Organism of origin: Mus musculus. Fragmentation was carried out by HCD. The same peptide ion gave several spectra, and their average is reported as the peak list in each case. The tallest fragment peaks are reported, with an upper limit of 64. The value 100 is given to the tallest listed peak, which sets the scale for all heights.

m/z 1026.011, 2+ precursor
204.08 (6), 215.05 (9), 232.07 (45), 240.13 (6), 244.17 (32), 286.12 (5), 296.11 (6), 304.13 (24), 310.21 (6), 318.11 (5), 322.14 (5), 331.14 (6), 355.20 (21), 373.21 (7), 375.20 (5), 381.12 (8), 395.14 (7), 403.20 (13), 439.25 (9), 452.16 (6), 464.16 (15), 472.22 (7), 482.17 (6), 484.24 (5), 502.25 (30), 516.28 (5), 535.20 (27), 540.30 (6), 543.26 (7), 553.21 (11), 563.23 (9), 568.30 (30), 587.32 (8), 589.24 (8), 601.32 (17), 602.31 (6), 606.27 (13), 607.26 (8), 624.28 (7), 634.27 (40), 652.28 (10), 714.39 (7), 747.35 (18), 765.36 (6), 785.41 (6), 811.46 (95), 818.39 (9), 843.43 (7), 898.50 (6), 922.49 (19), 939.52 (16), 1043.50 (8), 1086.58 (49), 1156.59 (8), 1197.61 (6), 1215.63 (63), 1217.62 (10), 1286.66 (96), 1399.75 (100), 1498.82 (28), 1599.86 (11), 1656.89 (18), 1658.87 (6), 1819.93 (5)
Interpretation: AC[Carbamidomethyl]YGTVLAEFQPLVEEPK - 0.99
Modified residues: carbamidomethylation on C2
Calculated mass: 2050.0081 Da
Source protein: Albumin (Alb, P07724)
Matched peaks: 204.08 a2; 232.07 b2; 244.17 y2; 304.13 internal-YGT-18; 310.21 internal-PLV; 322.14 internal-YGT; 355.20 y3-18; 373.21 y3; 381.12 internal-C[Carbamidomethyl]YG; 395.14 b3; 439.25 internal-PLVE; 452.16 b4; 482.17 internal-C[Carbamidomethyl]YGT; 484.24 y4-18; 502.25 y4; 535.20 b5-18; 553.21 b5; 568.30 internal-PLVEE; 601.32 y5; 602.31 y5 13C; 624.28 a6; 634.27 b6-18; 652.28 b6; 747.35 b7-18; 765.36 b7; 811.46 y7; 818.39 b8-18; 922.49 y8-17; 939.52 y8; 1086.58 y9; 1197.61 y10-18; 1215.63 y10; 1286.66 y11; 1399.75 y12; 1498.82 y13; 1599.86 y14; 1656.89 y15; 1819.93 y16